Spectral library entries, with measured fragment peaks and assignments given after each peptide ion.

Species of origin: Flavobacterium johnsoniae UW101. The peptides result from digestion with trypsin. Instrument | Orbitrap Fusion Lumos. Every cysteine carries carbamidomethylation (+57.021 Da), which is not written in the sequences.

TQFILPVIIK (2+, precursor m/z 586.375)
| 109.379 | 0.01 |
| 119.081 | 0.54 |
| 120.080 | 0.05 | immonium F
| 121.072 | 0.01 |
| 129.102 | 0.03 | y1-H2O
| 136.528 | 0.01 |
| 147.112 | 0.09 | y1
| 167.622 | 0.02 |
| 169.060 | 0.04 |
| 169.133 | 0.06 | int(PV-CO)
| 178.049 | 0.04 |
| 186.087 | 0.03 |
| 190.878 | 0.02 |
| 195.076 | 0.31 |
| 197.128 | 0.14 | int(PV)
| 202.118 | 0.07 | a2
| 211.143 | 0.02 | int(LP)
| 212.103 | 0.10 | b2-H2O
| 213.087 | 0.02 | b2-NH3
| 225.729 | 0.02 |
| 230.113 | 1.00 | b2
| 233.164 | 0.08 | int(FI-CO)
| 260.196 | 0.07 | y2
| 261.159 | 0.08 | int(FI)
| 282.217 | 0.04 |
| 310.212 | 0.33 | int(LPV)
| 323.926 | 0.02 |
| 324.228 | 0.02 | int(ILP)
| 325.185 | 0.02 |
| 344.194 | 0.02 |
| 352.223 | 0.02 |
| 358.212 | 0.02 |
| 359.171 | 0.02 | b3-H2O
| 360.155 | 0.04 | b3-NH3
| 372.191 | 0.03 |
| 373.280 | 0.11 | y3
| 374.243 | 0.06 | int(FIL)
| 377.181 | 0.19 | b3
| 395.301 | 0.10 |
| 403.587 | 0.02 |
| 414.845 | 0.02 |
| 423.296 | 0.24 | int(ILPV)
| 426.168 | 0.02 |
| 433.470 | 0.02 |
| 457.280 | 0.03 |
| 471.294 | 0.03 | int(FILP)
| 508.385 | 0.02 |
| 526.846 | 0.02 |
| 536.379 | 0.07 |
| 542.370 | 0.03 |
| 551.390 | 0.03 |
| 569.401 | 0.75 | y5
| 570.363 | 0.11 |
| 649.463 | 0.04 |
| 655.452 | 0.04 |
| 682.485 | 0.41 | y6
| 684.448 | 0.03 |
| 795.568 | 0.24 | y7
| 920.820 | 0.02 |
| 942.636 | 0.63 | y8
| 1053.670 | 0.05 | y9-NH3
Chance of being right: 99%

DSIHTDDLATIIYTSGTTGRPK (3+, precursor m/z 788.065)
| 165.599 | 0.05 |
| 171.980 | 0.05 |
| 223.346 | 0.06 |
| 249.159 | 0.08 |
| 265.118 | 0.08 | int(YT)
| 526.237 | 0.20 | b10-H2O++
| 534.275 | 0.08 | y10++
| 535.242 | 0.13 | b10++
| 558.333 | 0.11 | y5
| 582.779 | 0.14 | b11-H2O++
| 659.385 | 0.14 | y6
| 716.404 | 0.46 | y7
| 770.060 | 0.07 |
| 773.907 | 0.08 |
| 784.310 | 0.21 | b7
| 789.946 | 0.07 | y15++
| 803.434 | 0.68 | y8
| 824.398 | 0.08 |
| 887.460 | 0.08 | y9-NH3
| 897.393 | 0.24 | b8
| 904.484 | 0.75 | y9
| 968.431 | 0.38 | b9
| 980.502 | 0.07 |
| 1049.535 | 0.10 | y10-H2O
| 1050.525 | 0.09 | y10-NH3
| 1051.466 | 1.00 | b10-H2O
| 1067.545 | 0.98 | y10
| 1069.478 | 0.38 | b10
| 1164.551 | 0.36 | b11-H2O
| 1180.629 | 0.48 | y11
| 1182.556 | 0.13 | b11
| 1295.644 | 0.14 | b12
| 1394.748 | 0.09 | y13
Chance of being right: 99%

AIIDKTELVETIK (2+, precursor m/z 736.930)
| 129.102 | 0.49 | y1-H2O
| 130.086 | 0.21 | y1-NH3
| 139.010 | 0.07 |
| 143.594 | 0.07 |
| 147.112 | 0.38 | y1
| 150.343 | 0.07 |
| 150.449 | 0.07 |
| 150.852 | 0.06 |
| 151.855 | 0.07 |
| 151.926 | 0.07 |
| 157.133 | 1.00 | a2
| 157.453 | 0.07 |
| 160.956 | 0.06 |
| 163.868 | 0.07 |
| 170.633 | 0.07 |
| 171.924 | 0.08 |
| 178.218 | 0.16 |
| 185.128 | 0.58 | b2
| 206.849 | 0.08 |
| 226.118 | 0.18 |
| 226.161 | 0.08 |
| 229.118 | 0.10 | int(ID)
| 231.796 | 0.08 |
| 244.128 | 0.25 | int(DK)
| 252.935 | 0.08 |
| 260.195 | 0.17 | y2
| 298.211 | 0.09 | b3
| 299.525 | 0.09 |
| 335.202 | 0.08 |
| 357.215 | 0.12 | int(IDK)
| 361.243 | 0.24 | y3
| 490.287 | 0.25 | y4
| 530.816 | 0.18 | y9++
| 588.329 | 0.26 | y10++
| 589.358 | 0.13 | y5
| 624.364 | 0.10 | b6-H2O
| 635.865 | 0.20 | y11-H2O++
| 644.872 | 0.28 | y11++
| 700.389 | 0.18 |
| 702.439 | 0.31 | y6
| 727.213 | 0.09 |
| 771.425 | 0.12 | b7
| 788.142 | 0.10 |
| 831.482 | 0.28 | y7
| 851.431 | 0.09 |
| 884.506 | 0.16 | b8
| 932.528 | 0.89 | y8
| 983.578 | 0.13 | b9
| 995.540 | 0.10 |
| 1029.543 | 0.10 |
| 1060.622 | 0.29 | y9
| 1175.646 | 0.64 | y10
| 1288.730 | 0.32 | y11
| 1324.233 | 0.10 |
| 1462.017 | 0.11 |
Chance of being right: 99%